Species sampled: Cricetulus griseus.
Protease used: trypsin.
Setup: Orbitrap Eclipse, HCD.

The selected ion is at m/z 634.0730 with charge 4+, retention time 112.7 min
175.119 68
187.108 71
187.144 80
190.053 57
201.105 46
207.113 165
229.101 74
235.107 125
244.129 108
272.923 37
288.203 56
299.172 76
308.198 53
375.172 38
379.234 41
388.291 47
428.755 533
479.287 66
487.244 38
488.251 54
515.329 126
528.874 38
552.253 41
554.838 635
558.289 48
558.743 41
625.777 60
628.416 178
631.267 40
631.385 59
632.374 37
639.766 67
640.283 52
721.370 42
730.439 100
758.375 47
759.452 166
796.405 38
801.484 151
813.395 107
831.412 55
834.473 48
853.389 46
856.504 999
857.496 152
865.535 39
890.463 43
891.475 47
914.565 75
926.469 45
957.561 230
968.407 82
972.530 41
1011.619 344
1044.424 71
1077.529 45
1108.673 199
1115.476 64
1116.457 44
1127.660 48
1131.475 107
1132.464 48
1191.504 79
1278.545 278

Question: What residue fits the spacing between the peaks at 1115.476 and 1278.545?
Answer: Difference 163.069, in line with tyrosine (Y) (residue mass 163.063).

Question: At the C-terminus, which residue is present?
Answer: The residue is lysine (K).

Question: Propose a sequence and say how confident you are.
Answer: FSEAEHWLDYFPPLAVQDLKK 99%

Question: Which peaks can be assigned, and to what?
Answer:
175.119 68 ?
187.108 71 ?
187.144 80 ?
190.053 57 ?
201.105 46 ?
207.113 165 a2
229.101 74 ?
235.107 125 b2
244.129 108 ?
272.923 37 ?
288.203 56 ?
299.172 76 internal-AVQ
308.198 53 internal-PPL
375.172 38 ?
379.234 41 internal-PPLA
388.291 47 y3
428.755 533 ?
479.287 66 ?
487.244 38 ?
488.251 54 ?
515.329 126 ?
528.874 38 ?
552.253 41 internal-HWLD
554.838 635 y10^2
558.289 48 ?
558.743 41 ?
625.777 60 ?
628.416 178 ?
631.267 40 ?
631.385 59 ?
632.374 37 ?
639.766 67 b10^2
640.283 52 ?
721.370 42 ?
730.439 100 y6
758.375 47 ?
759.452 166 ?
796.405 38 ?
801.484 151 y7
813.395 107 ?
831.412 55 ?
834.473 48 ?
853.389 46 ?
856.504 999 ?
857.496 152 ?
865.535 39 ?
890.463 43 ?
891.475 47 ?
914.565 75 y8
926.469 45 ?
957.561 230 ?
968.407 82 ?
972.530 41 ?
1011.619 344 y9
1044.424 71 ?
1077.529 45 ?
1108.673 199 y10
1115.476 64 b9
1116.457 44 ?
1127.660 48 ?
1131.475 107 ?
1132.464 48 ?
1191.504 79 ?
1278.545 278 b10
Probably mixed in: SVGMIAGGTGITPMLQVIR (3+, m/z 634.35): y1 at 175.119, b2 at 187.108, b3 at 244.129, y2 at 288.203, b4 at 375.172, b5 at 488.251, y4 at 515.329, y5 at 628.416, y6 at 759.452, y7 at 856.504, y10 at 1127.660